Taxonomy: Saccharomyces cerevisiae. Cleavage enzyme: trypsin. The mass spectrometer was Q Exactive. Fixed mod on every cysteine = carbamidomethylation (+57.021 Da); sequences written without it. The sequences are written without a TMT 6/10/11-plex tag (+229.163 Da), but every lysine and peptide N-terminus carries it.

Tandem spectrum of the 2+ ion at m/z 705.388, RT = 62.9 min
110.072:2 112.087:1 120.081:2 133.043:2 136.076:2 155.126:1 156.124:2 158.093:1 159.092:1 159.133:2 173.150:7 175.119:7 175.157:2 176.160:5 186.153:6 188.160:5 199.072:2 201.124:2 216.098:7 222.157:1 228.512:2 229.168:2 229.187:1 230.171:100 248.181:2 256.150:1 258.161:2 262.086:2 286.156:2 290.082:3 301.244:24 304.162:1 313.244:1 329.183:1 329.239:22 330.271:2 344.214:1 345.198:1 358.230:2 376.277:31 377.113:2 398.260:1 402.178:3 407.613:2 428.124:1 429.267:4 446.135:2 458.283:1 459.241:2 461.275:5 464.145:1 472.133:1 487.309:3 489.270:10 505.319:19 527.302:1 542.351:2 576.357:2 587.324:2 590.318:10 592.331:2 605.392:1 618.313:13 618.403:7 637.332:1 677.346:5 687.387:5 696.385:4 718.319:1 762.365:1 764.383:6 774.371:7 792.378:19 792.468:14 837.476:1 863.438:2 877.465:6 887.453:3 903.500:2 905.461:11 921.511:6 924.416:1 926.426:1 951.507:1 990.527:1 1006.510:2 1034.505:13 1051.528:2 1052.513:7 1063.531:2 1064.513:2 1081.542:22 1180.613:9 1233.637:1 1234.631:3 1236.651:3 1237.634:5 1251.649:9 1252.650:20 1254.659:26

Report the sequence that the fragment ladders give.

With a charge of 2+, the precursor at m/z 705.388 amounts to 1408.761 Da as a neutral molecule.

y ladder, starting at 19.018 for water plus a proton, read from the C-terminus:
y1 376.277: +357.259 = K(+229.16)
y2 505.319: +129.042 = E
y3 618.403: +113.084 = L/I
y5 792.468: +174.065 = perhaps S + S
y6 921.511: +129.043 = E
y7 1081.542: +160.031 = C(+57.02)
Between the last y ion and the whole peptide (MH+): 328.23 = V with the terminal +229.16

b ions, from the N-terminus, starting at a proton (1.007):
b1 329.239: +328.232 = V with the terminal +229.16
b2 489.270: +160.031 = C(+57.02)
b3 618.313: +129.043 = E
b5 792.378: +174.065 = perhaps S + S
b6 905.461: +113.083 = L/I
b7 1034.505: +129.044 = E
From the last b ion to the whole peptide (MH+ - H2O): 357.25 = K(+229.16)

So far the sequence reads VCE[174.065]LEK, with masses in place of the unread parts. Each L may be isoleucine.

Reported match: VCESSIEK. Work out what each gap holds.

SS weighs 174.064, for the gap of 174.065.
The whole peptide comes to 1408.764 Da, against 1408.761 measured.

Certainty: 98%
Fragment assignments: 230.171 = intact tag, 376.277 = y1, 301.244 = a1, 329.239 = b1, 1081.542 = y7, 792.378 = b5, 505.319 = y2, 792.468 = y5, 618.313 = b3, 1034.505 = b7, 905.461 = b6, 590.318 = a3, 489.270 = b2, 618.403 = y3, 774.371 = b5-H2O, 764.383 = a5, 877.465 = a6, 921.511 = y6, 461.275 = a2, 696.385 = p-H2O^2, 887.453 = b6-H2O, 290.082 = int CE, 487.309 = y2-H2O, 1006.510 = a7, 377.113 = int CES, 201.124 = int SI, 1064.513 = y7-NH3, 903.500 = y6-H2O, 1063.531 = y7-H2O, 133.043 = C(cam) immonium, 262.086 = int CE-CO, 464.145 = int CESS, 344.214 = y4-H2O^2